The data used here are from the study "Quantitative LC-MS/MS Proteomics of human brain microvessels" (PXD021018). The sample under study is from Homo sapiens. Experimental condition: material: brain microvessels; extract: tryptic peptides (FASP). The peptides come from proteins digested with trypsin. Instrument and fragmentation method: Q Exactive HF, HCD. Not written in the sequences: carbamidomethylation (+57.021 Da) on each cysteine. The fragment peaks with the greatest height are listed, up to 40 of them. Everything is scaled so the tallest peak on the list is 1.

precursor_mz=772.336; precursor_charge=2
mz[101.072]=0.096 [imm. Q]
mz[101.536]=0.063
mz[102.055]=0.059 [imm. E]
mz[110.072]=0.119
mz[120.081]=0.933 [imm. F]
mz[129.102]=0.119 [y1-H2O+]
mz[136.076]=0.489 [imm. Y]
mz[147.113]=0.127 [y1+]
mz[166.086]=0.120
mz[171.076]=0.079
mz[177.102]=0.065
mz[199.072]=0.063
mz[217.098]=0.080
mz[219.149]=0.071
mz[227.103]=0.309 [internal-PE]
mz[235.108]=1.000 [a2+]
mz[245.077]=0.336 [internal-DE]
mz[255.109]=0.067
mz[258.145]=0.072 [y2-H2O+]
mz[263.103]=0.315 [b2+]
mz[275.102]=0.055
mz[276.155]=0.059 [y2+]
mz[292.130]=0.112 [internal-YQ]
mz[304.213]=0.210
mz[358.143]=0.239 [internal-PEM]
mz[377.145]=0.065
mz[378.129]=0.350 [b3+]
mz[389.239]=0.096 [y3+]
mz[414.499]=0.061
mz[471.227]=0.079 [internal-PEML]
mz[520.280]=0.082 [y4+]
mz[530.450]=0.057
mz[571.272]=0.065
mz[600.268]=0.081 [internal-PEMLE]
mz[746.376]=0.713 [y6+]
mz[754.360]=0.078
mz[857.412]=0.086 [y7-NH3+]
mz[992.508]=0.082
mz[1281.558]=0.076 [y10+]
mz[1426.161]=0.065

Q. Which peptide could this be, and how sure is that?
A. DFDEYQPEMLEK 99%